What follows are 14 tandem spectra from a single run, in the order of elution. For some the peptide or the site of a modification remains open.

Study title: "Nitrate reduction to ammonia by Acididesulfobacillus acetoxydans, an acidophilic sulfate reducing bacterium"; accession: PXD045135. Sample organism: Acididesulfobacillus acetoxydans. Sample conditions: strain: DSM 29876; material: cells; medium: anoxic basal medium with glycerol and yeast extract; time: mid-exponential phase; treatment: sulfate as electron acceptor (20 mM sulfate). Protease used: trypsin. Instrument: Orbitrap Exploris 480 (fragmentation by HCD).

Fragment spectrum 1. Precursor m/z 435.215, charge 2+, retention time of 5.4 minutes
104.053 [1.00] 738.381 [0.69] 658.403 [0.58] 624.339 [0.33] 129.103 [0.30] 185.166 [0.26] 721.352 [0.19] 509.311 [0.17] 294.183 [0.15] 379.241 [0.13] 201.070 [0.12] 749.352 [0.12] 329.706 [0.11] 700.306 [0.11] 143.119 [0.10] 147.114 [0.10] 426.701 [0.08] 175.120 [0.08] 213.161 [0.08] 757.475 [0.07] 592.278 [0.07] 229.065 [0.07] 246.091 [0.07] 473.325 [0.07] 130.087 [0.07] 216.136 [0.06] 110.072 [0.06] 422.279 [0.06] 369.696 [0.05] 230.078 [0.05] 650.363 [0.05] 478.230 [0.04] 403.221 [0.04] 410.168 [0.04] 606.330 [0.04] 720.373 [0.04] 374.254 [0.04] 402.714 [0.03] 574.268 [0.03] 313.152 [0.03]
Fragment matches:
- 104.053: imm(M)
- 129.103: y1-H2O+
- 130.087: y1-NH3+
- 147.114: y1+
- 216.136: internal-SK
- 229.065: b2-NH3+
- 230.078: internal-ND
- 246.091: b2+
- 294.183: y2+
- 369.696: y6++
- 422.279: y3+
- 426.701: parent-NH3++
- 478.230: internal-DSKF
- 509.311: y4+
- 606.330: y5-H2O+
- 624.339: y5+
- 720.373: y6-H2O+
- 721.352: y6-NH3+
- 738.381: y6+
Hits:
  MNDSKFK - 99%
Formula: C37H60N10O12S | From protein: Universal stress protein (DEACI_0468, A0A8S0W6G9) | Protein's organism: Acididesulfobacillus acetoxydans

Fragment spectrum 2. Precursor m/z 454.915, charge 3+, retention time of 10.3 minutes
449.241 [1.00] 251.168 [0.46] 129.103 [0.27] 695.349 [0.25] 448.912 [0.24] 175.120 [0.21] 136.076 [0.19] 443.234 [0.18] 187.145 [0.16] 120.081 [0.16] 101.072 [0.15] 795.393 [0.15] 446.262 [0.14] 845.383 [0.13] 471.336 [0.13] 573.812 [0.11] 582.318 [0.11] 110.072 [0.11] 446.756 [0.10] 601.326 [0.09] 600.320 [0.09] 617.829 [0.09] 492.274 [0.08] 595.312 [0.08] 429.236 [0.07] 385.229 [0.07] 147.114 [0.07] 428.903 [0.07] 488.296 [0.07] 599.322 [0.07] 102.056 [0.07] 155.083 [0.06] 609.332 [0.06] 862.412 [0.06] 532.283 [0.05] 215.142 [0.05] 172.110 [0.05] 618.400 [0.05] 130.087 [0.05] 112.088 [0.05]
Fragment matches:
- 101.072: a1+
- 112.088: imm(R-NH3)
- 136.076: imm(Y)
- 172.110: a2+
- 175.120: y1+
- 251.168: y4++
- 385.229: y3-NH3+
- 448.912: parent-H2O+++
- 449.241: parent-NH3+++
- 492.274: y8-NH3++
- 573.812: y9-NH3++
- 582.318: y9++
- 599.322: y5-NH3+
- 609.332: y10-NH3++
- 617.829: y10++
- 845.383: b7-NH3+
- 862.412: b7+
Hits:
  QAYDRLDVARR - 90%
Formula: C57H95N21O18 | From protein: Exonuclease SbcCD, C subunit (DEACI_0471, A0A8S0X548) | Protein's organism: Acididesulfobacillus acetoxydans

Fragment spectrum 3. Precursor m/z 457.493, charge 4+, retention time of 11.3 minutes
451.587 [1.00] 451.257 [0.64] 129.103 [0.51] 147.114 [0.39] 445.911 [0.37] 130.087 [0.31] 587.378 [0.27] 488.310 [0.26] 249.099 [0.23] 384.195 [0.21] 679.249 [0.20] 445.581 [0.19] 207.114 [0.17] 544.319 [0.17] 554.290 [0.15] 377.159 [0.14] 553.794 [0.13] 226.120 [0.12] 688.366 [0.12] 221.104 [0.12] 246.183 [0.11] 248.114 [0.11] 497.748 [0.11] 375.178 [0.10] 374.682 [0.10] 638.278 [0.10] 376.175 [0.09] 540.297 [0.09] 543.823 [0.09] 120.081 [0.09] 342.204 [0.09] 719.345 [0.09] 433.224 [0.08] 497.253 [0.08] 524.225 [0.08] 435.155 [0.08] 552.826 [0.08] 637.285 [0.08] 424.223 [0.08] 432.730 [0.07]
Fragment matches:
- 375.178: b8++
Hits:
  LGEAPSHGKPIVTYDSR - 45%

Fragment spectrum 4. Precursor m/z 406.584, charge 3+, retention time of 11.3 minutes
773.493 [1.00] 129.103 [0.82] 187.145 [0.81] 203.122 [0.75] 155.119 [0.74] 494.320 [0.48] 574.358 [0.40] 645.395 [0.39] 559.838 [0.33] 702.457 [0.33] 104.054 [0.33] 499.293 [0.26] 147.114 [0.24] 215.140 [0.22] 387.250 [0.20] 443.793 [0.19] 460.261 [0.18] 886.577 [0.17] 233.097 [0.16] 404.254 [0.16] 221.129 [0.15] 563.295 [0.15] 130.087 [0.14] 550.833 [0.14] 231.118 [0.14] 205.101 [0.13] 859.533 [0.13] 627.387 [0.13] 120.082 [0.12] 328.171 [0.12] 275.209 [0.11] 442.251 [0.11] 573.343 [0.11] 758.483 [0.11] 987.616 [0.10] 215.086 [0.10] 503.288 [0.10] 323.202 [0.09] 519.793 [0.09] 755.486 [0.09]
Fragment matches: none made
Hits: unassigned

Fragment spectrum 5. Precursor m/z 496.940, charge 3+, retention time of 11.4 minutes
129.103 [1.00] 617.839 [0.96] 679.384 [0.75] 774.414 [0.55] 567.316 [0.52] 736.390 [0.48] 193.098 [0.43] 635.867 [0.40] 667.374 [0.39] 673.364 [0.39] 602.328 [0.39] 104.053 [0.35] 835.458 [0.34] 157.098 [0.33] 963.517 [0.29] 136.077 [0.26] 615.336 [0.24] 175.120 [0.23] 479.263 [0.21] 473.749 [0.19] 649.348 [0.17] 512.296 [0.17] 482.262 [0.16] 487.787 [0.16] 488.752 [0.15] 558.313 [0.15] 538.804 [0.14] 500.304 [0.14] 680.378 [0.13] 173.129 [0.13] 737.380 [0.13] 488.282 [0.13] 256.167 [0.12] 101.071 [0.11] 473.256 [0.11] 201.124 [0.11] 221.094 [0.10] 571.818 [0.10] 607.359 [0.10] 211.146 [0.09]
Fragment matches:
- 101.071: imm(Q)
- 104.053: imm(M)
- 129.103: y1-H2O+
- 500.304: y8++
- 607.359: y10++
- 635.867: y11++
- 679.384: y12++
Hits:
  MSGVDLQGREIRK - 90%
Formula: C61H109N21O20S | From protein: Potassium-transporting ATPase ATP-binding subunit (kdpB, A0A8S0WQ34) | Protein's organism: Acididesulfobacillus acetoxydans
Another precursor seems to contribute: GVVTGIQVSHSHIR, charge 3, m/z 497.28; its peaks: b2+ 157.098, y1+ 175.120, b3+ 256.167, y4+ 512.296, y5+ 649.348, y6+ 736.390, y7+ 835.458, y8+ 963.517

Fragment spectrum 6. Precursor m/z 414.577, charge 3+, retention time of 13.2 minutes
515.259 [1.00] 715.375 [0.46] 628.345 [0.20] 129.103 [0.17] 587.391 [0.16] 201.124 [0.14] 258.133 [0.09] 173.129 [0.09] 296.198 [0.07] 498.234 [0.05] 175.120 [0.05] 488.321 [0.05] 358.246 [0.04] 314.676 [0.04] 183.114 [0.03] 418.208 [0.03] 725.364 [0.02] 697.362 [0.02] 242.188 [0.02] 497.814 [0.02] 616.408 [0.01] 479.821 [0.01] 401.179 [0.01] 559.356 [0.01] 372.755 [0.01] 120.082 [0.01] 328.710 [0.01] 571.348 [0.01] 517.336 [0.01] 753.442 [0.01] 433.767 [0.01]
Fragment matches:
- 129.103: y1-H2O+
- 242.188: y2-H2O+
- 372.755: y6++
- 479.821: y8++
- 517.336: y4+
- 616.408: y5+
Hits:
  (pyro)-QGDTLKVEKLK - 90%
Formula: C55H96N14O18 | From protein: Large ribosomal subunit protein bL21 (rplU, A0A8S0WKJ6) | Protein's organism: Acididesulfobacillus acetoxydans

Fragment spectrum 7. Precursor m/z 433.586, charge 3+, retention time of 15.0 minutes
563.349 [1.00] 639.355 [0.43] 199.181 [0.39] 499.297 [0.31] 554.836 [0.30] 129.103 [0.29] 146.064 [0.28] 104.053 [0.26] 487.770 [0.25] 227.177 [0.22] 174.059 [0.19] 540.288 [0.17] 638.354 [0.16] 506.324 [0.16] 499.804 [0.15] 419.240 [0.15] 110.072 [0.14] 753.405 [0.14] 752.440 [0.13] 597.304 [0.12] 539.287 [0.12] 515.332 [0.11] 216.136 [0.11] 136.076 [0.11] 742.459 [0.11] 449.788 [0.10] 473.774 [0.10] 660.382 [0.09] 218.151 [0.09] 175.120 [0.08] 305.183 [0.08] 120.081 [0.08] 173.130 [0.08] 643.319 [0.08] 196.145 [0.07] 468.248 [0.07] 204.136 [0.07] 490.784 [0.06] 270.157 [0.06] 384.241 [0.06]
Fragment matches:
- 104.053: imm(M)
- 129.103: y1-H2O+
- 146.064: a1+
- 174.059: b1+
- 449.788: y8++
- 506.324: y9++
- 554.836: y10-NH3++
- 563.349: y10++
- 742.459: y7+
Hits:
  (ac)-MNIRPSAAIRK - 90%
Formula: C55H99N19O15S | From protein: Antitoxin (DEACI_1997, A0A8S0WZZ1) | Protein's organism: Acididesulfobacillus acetoxydans
Another precursor seems to contribute: ILVAYSKA, charge 2, m/z 432.77; its peaks: y2+ 218.151, b2+ 227.177, y3+ 305.183, y4+ 468.248, y5+ 539.287, y6+ 638.354

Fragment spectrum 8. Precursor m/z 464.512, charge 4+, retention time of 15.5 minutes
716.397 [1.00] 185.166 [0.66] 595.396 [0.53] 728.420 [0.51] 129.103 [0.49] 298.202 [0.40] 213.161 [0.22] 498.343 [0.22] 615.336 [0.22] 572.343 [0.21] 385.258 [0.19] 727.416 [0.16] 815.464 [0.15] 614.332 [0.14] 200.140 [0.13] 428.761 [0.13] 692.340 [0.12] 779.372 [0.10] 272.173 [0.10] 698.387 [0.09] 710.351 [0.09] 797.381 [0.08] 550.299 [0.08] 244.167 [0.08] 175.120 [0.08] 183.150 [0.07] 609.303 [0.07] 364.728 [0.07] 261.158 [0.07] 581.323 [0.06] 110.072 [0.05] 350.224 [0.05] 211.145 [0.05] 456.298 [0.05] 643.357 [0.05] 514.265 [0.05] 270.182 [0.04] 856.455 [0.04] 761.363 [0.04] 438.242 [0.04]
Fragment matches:
- 129.103: y1-H2O+
- 244.167: y2+
- 261.158: b2+
- 364.728: y6++
- 428.761: y8++
- 550.299: y10++
- 581.323: y15+++
- 643.357: b5+
Hits:
  LFREPINEGANRITPK - 90%
Formula: C82H135N25O24 | From protein: Aldehyde ferredoxin oxidoreductase (DEACI_2789, A0A8S0W5Q3) | Protein's organism: Acididesulfobacillus acetoxydans
Another precursor seems to contribute: LVHSGDTSPLLPR, charge 3, m/z 464.60; its peaks: y1+ 175.120, b2+ 213.161, y2+ 272.173, b3+ 350.224, y3+ 385.258, y4+ 498.343, y5+ 595.396, b6+ 609.303, b7+ 710.351, b8+ 797.381

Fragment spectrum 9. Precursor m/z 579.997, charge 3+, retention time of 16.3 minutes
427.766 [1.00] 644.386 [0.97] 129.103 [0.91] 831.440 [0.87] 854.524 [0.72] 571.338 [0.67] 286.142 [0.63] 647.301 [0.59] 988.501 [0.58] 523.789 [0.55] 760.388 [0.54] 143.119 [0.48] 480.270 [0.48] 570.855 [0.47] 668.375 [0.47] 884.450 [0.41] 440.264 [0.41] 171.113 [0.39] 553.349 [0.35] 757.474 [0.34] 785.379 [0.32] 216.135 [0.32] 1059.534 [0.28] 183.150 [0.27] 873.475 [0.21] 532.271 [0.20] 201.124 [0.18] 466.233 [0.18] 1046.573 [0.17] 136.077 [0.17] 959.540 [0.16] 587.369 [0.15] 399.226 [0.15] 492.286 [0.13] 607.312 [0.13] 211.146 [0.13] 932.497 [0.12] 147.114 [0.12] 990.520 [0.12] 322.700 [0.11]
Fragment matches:
- 216.135: a2+
- 322.700: y7++
- 427.766: y9++
- 587.369: y6+
- 644.386: y7+
- 757.474: y8+
- 785.379: b8+
- 854.524: y9+
- 884.450: b9+
Hits:
  DKGQLADGVPLGGGGKLR - 90%
Formula: C74H128N24O24 | From protein: PIN domain protein (DEACI_1044, A0A8S0WWM7) | Protein's organism: Acididesulfobacillus acetoxydans
Another precursor seems to contribute: VADLIDANAEK, charge 2, m/z 579.81; its peaks: y1+ 147.114, b2+ 171.113, b3+ 286.142, b4+ 399.226, y5+ 532.271, y6+ 647.301, y7+ 760.388, y8+ 873.475, y9+ 988.501, y10+ 1059.534

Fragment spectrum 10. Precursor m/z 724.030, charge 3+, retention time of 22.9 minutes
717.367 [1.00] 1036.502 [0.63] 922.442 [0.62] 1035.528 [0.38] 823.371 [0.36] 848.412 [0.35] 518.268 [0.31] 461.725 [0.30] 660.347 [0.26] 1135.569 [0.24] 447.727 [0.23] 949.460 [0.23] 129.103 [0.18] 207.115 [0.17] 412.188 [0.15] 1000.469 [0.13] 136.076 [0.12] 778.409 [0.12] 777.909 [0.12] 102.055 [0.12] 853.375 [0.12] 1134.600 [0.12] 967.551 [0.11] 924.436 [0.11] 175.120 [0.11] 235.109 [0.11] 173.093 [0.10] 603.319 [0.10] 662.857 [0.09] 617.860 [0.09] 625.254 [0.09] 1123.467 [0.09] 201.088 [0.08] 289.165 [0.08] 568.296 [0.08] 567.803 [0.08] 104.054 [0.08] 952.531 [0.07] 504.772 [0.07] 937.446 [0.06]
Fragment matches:
- 104.054: imm(M)
- 175.120: y1+
- 289.165: y2+
- 412.188: b9++
- 461.725: b10++
- 518.268: b11++
- 567.803: b12++
- 603.319: y5+
- 660.347: y6+
- 717.367: y7+
- 823.371: b9+
- 848.412: y8+
- 922.442: b10+
- 949.460: y9+
- 1035.528: b11+
- 1036.502: y10+
- 1134.600: b12+
- 1135.569: y11+
Hits:
  TGAGHGVDQVLVSTMGGSQVNR - 99%
Formula: C88H148N30O32S | From protein: Non-specific lipid-transfer protein (DEACI_1605, A0A8S0WFD8) | Protein's organism: Acididesulfobacillus acetoxydans

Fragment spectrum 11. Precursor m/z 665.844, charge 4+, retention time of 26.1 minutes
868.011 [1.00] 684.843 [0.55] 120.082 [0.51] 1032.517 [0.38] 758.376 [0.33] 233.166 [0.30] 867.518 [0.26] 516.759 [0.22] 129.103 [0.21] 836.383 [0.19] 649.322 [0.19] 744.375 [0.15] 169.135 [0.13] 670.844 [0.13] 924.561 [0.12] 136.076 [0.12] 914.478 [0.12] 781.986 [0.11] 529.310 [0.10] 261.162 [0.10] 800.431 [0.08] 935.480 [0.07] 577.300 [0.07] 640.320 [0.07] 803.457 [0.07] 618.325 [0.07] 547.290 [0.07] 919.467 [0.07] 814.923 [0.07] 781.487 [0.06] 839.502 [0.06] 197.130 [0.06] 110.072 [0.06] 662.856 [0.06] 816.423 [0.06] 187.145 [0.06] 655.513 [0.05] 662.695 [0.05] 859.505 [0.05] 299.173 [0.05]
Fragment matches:
- 110.072: imm(H)
- 120.082: imm(F)
- 129.103: y1-H2O+
- 169.135: internal-PV-CO
- 197.130: internal-PV
- 233.166: internal-FI-CO
- 261.162: internal-FI
- 516.759: y10++
- 577.300: b13++
- 640.320: b15-H2O++
- 649.322: b15++
- 684.843: b16++
- 758.376: b17++
- 814.923: b18++
- 836.383: y8+
- 1032.517: y10+
Hits:
  KGGAMASSHVGGLSGAFIPVSEDAGMVK - 60%

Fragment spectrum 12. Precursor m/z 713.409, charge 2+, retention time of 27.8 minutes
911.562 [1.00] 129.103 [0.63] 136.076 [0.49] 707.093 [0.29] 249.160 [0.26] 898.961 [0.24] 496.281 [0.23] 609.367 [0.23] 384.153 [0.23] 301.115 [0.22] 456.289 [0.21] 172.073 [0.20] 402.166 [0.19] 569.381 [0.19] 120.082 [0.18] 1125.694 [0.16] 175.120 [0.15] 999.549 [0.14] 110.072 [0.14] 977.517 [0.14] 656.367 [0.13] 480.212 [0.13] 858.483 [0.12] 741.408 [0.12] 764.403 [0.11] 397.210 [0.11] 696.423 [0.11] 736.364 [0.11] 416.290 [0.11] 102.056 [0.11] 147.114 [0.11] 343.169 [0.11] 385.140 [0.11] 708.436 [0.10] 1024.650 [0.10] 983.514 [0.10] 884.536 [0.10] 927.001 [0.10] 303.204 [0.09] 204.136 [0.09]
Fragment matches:
- 102.056: imm(E)
- 129.103: y1-H2O+
- 147.114: y1+
- 172.073: b2+
- 204.136: y2+
- 301.115: b3+
- 303.204: y3+
- 384.153: b4-H2O+
- 385.140: b4-NH3+
- 397.210: internal-LPAD
- 402.166: b4+
- 416.290: y4+
- 456.289: y9++
- 496.281: internal-PADIV
- 609.367: internal-PADIVI
- 911.562: y9+
- 1024.650: y10+
- 1125.694: y11+
Hits:
  NGETLPADIVIVGK - 99%
Formula: C63H108N16O21 | From protein: NADH-dependent phenylglyoxylate dehydrogenase subunit epsilon (DEACI_1091, A0A8S0W288) | Protein's organism: Acididesulfobacillus acetoxydans

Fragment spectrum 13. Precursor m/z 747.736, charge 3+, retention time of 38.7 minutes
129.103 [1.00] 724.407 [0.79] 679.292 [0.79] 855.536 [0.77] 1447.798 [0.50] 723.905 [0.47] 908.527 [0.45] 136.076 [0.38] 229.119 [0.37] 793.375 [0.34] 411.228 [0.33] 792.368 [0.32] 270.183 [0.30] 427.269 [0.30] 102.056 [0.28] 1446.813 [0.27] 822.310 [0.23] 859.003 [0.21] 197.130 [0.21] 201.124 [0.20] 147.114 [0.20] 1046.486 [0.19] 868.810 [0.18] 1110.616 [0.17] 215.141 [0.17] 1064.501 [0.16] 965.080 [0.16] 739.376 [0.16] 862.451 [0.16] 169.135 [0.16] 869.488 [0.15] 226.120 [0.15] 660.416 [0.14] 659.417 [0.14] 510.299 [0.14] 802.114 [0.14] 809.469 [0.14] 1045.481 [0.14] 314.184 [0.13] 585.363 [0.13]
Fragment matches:
- 102.056: a1+
- 129.103: y1-H2O+
- 147.114: y1+
- 215.141: a2+
- 659.417: y6+
- 855.536: y8+
- 1045.481: b10+
Hits:
  EIDGGTETLEVELPVVLTAQK - 60%

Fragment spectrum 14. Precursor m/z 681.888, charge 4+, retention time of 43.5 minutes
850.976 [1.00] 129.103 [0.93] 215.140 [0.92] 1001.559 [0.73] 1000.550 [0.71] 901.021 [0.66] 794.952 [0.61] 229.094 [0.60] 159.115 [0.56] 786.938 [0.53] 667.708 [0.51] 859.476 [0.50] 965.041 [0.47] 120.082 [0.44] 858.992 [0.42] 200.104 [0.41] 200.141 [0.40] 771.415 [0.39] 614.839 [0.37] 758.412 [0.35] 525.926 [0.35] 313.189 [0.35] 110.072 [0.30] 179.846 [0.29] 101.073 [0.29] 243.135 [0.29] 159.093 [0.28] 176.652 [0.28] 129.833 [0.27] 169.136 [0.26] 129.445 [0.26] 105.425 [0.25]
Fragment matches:
- 101.073: imm(Q)
- 129.103: y1-H2O+
- 215.140: a2+
- 243.135: b2+
- 313.189: internal-LAQ
- 850.976: y18++
- 965.041: y20++
- 1000.550: y21++
Hits:
  ELAQAVIAEVGAGSAKDLGKVMGALTPK - 60%